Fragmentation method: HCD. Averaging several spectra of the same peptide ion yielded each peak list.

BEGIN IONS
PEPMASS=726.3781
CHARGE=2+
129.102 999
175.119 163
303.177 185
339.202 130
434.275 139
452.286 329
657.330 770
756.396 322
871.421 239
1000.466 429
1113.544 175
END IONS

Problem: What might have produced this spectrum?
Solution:
1. Q(-17.03)VKIEDVPQEQR (high, 99%)

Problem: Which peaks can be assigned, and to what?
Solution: 175.119 y1, 303.177 y2, 339.202 b3, 434.275 b4-H2O, 452.286 b4, 657.330 y5, 756.396 y6, 871.421 y7, 1000.466 y8, 1113.544 y9